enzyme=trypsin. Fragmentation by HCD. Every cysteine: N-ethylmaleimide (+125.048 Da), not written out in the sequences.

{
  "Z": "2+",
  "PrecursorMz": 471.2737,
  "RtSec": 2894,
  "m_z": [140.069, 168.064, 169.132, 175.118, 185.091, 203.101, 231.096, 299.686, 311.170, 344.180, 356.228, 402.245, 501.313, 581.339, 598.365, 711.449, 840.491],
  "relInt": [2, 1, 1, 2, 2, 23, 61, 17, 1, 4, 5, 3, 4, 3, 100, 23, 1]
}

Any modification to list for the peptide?
Nope.

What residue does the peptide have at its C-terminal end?
That is arginine (R).

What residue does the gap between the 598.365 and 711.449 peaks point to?
Spacing 113.084 -> leucine or isoleucine (L/I), residue mass 113.084.

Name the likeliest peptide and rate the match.
TEIPVNLR
Estimated confidence: 0.99
Next best: none close

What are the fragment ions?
{"y5": 598.365, "b2": 231.096, "a2": 203.101, "y6": 711.449, "y5^2": 299.686, "y6^2": 356.228, "y4": 501.313, "b3": 344.180, "y5-17": 581.339, "y3": 402.245, "y1": 175.118, "internal PVN": 311.170, "y7": 840.491}

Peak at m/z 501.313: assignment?
m/z 501.313 is identified as y4, representing the last 4 residues (VNLR), charge 1+.

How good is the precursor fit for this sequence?
The calculated value is m/z 471.2744, and the resulting error is -1.4 ppm.